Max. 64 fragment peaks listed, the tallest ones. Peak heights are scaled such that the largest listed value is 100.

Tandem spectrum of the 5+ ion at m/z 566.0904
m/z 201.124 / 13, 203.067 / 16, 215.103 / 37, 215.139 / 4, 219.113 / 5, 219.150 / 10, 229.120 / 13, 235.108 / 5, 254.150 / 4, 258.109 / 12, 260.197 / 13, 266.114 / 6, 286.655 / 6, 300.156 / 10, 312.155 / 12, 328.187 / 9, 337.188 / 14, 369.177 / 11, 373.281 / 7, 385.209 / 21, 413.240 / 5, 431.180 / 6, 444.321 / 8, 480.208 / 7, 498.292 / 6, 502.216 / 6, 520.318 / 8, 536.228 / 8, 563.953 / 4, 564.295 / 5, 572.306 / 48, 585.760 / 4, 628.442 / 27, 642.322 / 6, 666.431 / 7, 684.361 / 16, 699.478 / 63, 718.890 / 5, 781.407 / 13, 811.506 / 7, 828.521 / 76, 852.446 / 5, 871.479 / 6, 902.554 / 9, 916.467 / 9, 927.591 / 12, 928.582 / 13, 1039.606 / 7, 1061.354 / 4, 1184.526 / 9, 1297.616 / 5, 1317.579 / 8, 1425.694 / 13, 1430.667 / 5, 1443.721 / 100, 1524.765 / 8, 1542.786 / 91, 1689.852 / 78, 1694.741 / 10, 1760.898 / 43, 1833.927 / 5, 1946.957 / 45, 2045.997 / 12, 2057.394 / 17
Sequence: DVLGIEGPVDAAFVC[+57.0215]EDHHVVH[+57.0215]IIK
Match confidence: fair
Identified fragments:
mz,ion
215.103,b2
219.113,AF internal
254.150,GPV internal
258.109,DAA internal
260.197,y2
300.156,GIE internal
312.155,PVD internal
328.187,b3
369.177,GPVD internal
373.281,y3
385.209,b4
413.240,LGIE internal
498.292,b5
520.318,y8 2+
563.953,y13 3+
666.431,y5
684.361,b7
781.407,b8
902.554,y7
916.467,y15 2+
1039.606,y8
1425.694,y11-H2O
1443.721,y11
1524.765,y12-H2O
1542.786,y12
1689.852,y13
1760.898,y14
1946.957,y16
2045.997,y17

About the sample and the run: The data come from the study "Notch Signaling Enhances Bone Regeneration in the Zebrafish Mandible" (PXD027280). Organism of origin: Danio rerio. The sample: material: regenerating mandible tissue. Proteolysis was carried out with trypsin. Measured on Q Exactive HF. Fragments with a clear isotope pattern were recalculated as singly charged ions.